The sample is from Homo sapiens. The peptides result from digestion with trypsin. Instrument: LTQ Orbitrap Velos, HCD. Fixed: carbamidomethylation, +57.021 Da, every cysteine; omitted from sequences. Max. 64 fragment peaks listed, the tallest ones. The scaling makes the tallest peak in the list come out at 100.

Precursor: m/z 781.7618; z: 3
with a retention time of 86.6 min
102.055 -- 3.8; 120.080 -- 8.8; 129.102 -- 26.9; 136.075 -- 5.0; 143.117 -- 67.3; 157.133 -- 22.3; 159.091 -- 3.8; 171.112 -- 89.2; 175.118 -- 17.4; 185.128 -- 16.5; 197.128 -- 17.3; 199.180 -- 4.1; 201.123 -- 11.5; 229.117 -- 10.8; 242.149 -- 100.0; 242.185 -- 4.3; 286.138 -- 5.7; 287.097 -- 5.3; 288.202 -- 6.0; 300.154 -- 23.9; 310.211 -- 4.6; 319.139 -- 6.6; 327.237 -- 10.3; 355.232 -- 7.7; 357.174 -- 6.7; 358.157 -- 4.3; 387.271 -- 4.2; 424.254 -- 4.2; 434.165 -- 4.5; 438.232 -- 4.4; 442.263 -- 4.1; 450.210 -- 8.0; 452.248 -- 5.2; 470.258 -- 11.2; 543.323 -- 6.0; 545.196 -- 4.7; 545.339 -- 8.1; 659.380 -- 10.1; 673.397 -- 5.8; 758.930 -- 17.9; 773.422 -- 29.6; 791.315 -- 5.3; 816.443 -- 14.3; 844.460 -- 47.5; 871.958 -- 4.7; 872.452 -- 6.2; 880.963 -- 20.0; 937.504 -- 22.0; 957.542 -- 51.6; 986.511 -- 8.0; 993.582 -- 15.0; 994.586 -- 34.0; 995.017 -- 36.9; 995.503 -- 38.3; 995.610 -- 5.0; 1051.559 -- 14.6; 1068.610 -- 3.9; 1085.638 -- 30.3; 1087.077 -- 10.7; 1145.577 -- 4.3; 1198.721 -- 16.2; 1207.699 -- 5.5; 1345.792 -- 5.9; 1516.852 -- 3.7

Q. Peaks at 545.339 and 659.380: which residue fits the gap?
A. With a residue mass of 114.043, asparagine (N) matches the gap of 114.041.

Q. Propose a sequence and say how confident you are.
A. GLALDLEDGNFLKLANNGTVLR - 99%

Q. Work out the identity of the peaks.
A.
| m/z | ion |
|---|---|
| 175.118 | y1 |
| 288.202 | y2 |
| 387.271 | y3 |
| 545.339 | y5 |
| 659.380 | y6 |
| 773.422 | y7 |
| 844.460 | y8 |
| 957.542 | y9 |
| 1085.638 | y10 |
| 543.323 | y10²⁺ |
| 1198.721 | y11 |
| 1345.792 | y12 |
| 673.397 | y12²⁺ |
| 1516.852 | y14 |
| 758.930 | y14²⁺ |
| 816.443 | y15²⁺ |
| 880.963 | y16²⁺ |
| 937.504 | y17²⁺ |
| 995.017 | y18²⁺ |
| 1051.559 | y19²⁺ |
| 1087.077 | y20²⁺ |
| 171.112 | b2 |
| 242.149 | b3 |
| 355.232 | b4 |
| 470.258 | b5 |
| 1068.610 | y10-NH3 |
| 871.958 | y16-H2O²⁺ |
| 872.452 | y16-NH3²⁺ |
| 986.511 | y18-NH3²⁺ |
| 452.248 | b5-H2O |
| 143.117 | a2 |
| 327.237 | a4 |
| 442.263 | a5 |
| 157.133 | int LA-CO |
| 185.128 | int LA |
| 201.123 | int TV |
| 229.117 | int LD |
| 242.185 | int LK |
| 287.097 | int DGN |
| 300.154 | int ALD |
| 319.139 | int GNF |
| 358.157 | int DLE |
| 434.165 | int DGNF |
| 102.055 | imm E |
| 120.080 | imm F |

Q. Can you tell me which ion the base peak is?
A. m/z 242.149 corresponds to b3, i.e. the first 3 residues (GLA), charge 1+.

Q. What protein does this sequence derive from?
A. 5'-nucleotidase domain-containing protein 1 (NT5DC1, Q5TFE4), residues 65 to 86.